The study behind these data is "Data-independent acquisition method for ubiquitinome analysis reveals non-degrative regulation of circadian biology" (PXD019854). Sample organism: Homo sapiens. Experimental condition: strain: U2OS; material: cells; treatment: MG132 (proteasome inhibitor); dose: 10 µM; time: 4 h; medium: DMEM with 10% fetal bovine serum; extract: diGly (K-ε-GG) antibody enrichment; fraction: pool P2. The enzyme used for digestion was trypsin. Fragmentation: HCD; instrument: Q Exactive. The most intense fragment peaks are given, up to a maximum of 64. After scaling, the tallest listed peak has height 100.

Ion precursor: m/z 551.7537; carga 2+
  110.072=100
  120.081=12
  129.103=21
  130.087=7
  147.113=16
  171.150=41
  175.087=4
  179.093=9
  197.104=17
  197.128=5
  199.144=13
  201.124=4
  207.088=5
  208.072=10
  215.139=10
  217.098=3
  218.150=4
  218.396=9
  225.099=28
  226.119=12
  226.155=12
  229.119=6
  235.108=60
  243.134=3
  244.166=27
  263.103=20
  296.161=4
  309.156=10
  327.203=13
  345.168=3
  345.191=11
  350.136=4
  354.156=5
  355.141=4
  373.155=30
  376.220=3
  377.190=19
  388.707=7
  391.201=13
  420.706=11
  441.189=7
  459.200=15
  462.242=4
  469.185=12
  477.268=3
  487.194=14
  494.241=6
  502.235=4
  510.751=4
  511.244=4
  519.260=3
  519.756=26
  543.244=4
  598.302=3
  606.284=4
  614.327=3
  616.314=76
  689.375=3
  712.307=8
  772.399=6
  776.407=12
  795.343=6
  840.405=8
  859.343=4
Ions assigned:
147.113 y1
244.166 y2
391.201 y3
519.260 y4
616.314 y5
377.190 y6^2+
840.405 y7
420.706 y7^2+
494.241 y8^2+
263.103 b2
350.136 b3
487.194 b4
712.307 b6
859.343 b7
129.103 y1-H2O
130.087 y1-NH3
226.155 y2-H2O
327.203 y3-CH4SO
502.235 y4-NH3
689.375 y6-CH4SO
345.191 y6-CH4SO^2+
776.407 y7-CH4SO
388.707 y7-CH4SO^2+
462.242 y8-CH4SO^2+
469.185 b4-H2O
795.343 b7-CH4SO
235.108 a2
459.200 a4
519.756 precursor-CH4SO^2+
543.244 precursor-NH3^2+
197.104 internal SH-CO
207.088 internal SH-H2O
225.099 internal SH
226.119 internal PQ
373.155 internal PQM(+15.99)
110.072 Imm-H
120.081 Imm-F
Sequences that fit: {"DFSHPQM(+15.99)PK": 0.99}
Modified residues: oxidation on M7; Formula: C48H71N13O15S; Calculated mass: 1101.4913 Da; Share of listed intensity explained: 78%; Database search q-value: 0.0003; Source protein: T-complex protein 1 subunit epsilon (CCT5, P48643)